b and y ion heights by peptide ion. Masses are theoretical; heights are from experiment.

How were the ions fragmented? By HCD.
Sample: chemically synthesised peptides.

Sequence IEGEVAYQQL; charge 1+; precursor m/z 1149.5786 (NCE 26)
m=890.4254 i=100.00 "b8"
m=762.3668 i=85.01 "b7"
m=1018.4840 i=72.02 "b9"
m=599.3035 i=68.02 "b6"
m=260.1605 i=56.01 "y2"
m=551.2824 i=56.01 "y4"
m=388.2191 i=46.00 "y3"
m=622.3195 i=45.00 "y5"
m=907.4520 i=37.01 "y8"
m=528.2664 i=28.00 "b5"
m=429.1980 i=24.00 "b4"
m=721.3879 i=23.00 "y6"
m=243.1339 i=18.99 "b2"
m=300.1554 i=7.00 "b3"
m=1036.4945 i=4.00 "y9"
m=132.1019 i=2.00 "y1"
m=850.4305 i=2.00 "y7"

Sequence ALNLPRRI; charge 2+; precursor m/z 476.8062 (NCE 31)
m=299.1714 i=100.00 "b3"
m=185.1284 i=62.50 "b2"
m=411.2589 i=50.00 "b7^2"
m=271.1821 i=25.00 "y4^2"
m=384.7456 i=25.00 "y6^2"
m=412.2554 i=25.00 "b4"
m=541.3569 i=25.00 "y4"
m=768.4839 i=25.00 "y6"
m=288.2030 i=12.50 "y2"
m=327.7241 i=12.50 "y5^2"
m=441.2876 i=12.50 "y7^2"
m=665.4093 i=12.50 "b6"

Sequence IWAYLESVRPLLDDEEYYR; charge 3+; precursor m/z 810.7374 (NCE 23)
m=1066.0208 i=100.00 "y17^2"
m=300.1707 i=42.31 "b2"
m=1030.5022 i=32.69 "y16^2"
m=892.4285 i=26.93 "y14^2"
m=948.9705 i=25.00 "y15^2"
m=371.2078 i=17.31 "b3"
m=827.9072 i=15.38 "y13^2"
m=734.8570 i=7.69 "y11^2"
m=1159.0604 i=7.69 "y18^2"
m=534.2711 i=5.77 "b4"
m=559.8033 i=5.77 "b9^2"
m=784.3912 i=5.77 "y12^2"
m=647.3552 i=3.85 "b5"
m=656.8064 i=3.85 "y10^2"
m=776.3978 i=3.85 "b6"
m=1312.6056 i=3.85 "y10"
m=874.3577 i=1.92 "y6"

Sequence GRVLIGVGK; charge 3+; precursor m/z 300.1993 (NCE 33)
m=204.1343 i=100.00 "y2"
m=426.2823 i=79.00 "b4"
m=214.1299 i=75.00 "b2"
m=313.1983 i=64.01 "b3"
m=360.2242 i=46.00 "y4"
m=147.1128 i=27.00 "y1"
m=303.2027 i=11.00 "y3"
m=473.3082 i=5.00 "y5"
m=596.3879 i=3.00 "b6"
m=539.3664 i=1.00 "b5"

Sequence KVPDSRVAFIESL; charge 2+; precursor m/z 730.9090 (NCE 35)
m=1233.6473 i=100.00 "y11"
m=1021.5677 i=56.26 "y9"
m=219.1339 i=25.00 "y2"
m=228.1707 i=20.83 "b2"
m=132.1019 i=14.59 "y1"
m=1332.7158 i=6.25 "y12"
m=348.1765 i=4.17 "y3"
m=617.3273 i=4.17 "y11^2"
m=1000.5574 i=4.17 "b9"
m=1113.6415 i=4.17 "b10"
m=1136.5946 i=4.17 "y10"
m=1242.6841 i=4.17 "b11"
m=440.2504 i=2.08 "b4"
m=608.3290 i=2.08 "y5"

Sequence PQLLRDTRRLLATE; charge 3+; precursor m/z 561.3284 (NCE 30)
m=480.2853 i=100.00 "y8^2"
m=723.4148 i=32.01 "b6"
m=148.0604 i=3.00 "y1"
m=249.1081 i=2.00 "y2"
m=226.1186 i=1.00 "b2"

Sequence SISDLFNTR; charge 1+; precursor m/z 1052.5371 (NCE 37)
m=650.3621 i=100.00 "y5"
m=201.1234 i=52.98 "b2"
m=175.1190 i=49.00 "y1"
m=403.1823 i=48.00 "b4"
m=276.1666 i=14.00 "y2"
m=516.2664 i=10.00 "b5"
m=288.1554 i=9.00 "b3"
m=390.2096 i=9.00 "y3"
m=537.2780 i=9.00 "y4"
m=765.3890 i=4.00 "y6"
m=852.4210 i=2.00 "y7"

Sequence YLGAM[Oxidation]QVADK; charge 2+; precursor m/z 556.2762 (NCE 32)
m=835.3978 i=100.00 "y8"
m=277.1547 i=27.00 "b2"
m=333.1768 i=18.01 "y3"
m=474.7446 i=17.00 "y9^2"
m=707.3392 i=13.00 "y6"
m=334.1761 i=12.00 "b3"
m=432.2453 i=12.00 "y4"
m=262.1397 i=10.00 "y2"
m=948.4819 i=9.00 "y9"
m=778.3763 i=8.00 "y7"
m=147.1128 i=7.00 "y1"
m=560.3038 i=7.00 "y5"
m=354.1733 i=5.00 "y6^2"
m=389.6918 i=4.00 "y7^2"
m=418.2025 i=3.00 "y8^2"
m=779.3756 i=2.00 "b7"
m=405.2133 i=1.00 "b4"

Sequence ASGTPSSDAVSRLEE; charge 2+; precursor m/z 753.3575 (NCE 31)
m=1189.5696 i=100.00 "y11"
m=595.2884 i=96.00 "y11^2"
m=317.1456 i=30.00 "b4"
m=633.3203 i=18.99 "y5"
m=1092.5167 i=18.01 "y10"
m=803.4258 i=17.00 "y7"
m=1005.4847 i=17.00 "y9"
m=159.0764 i=16.00 "b2"
m=732.3887 i=10.00 "y6"
m=918.4527 i=10.00 "y8"
m=645.8123 i=8.00 "y12^2"
m=546.2882 i=4.00 "y4"
m=148.0604 i=3.00 "y1"
m=216.0979 i=3.00 "b3"
m=1347.6387 i=3.00 "y13"
m=277.1030 i=2.00 "y2"
m=390.1871 i=2.00 "y3"
m=679.8309 i=2.00 "b14^2"
m=873.3948 i=2.00 "b10"
m=1116.5280 i=2.00 "b12"
m=414.1983 i=1.00 "b5"
m=1229.6121 i=1.00 "b13"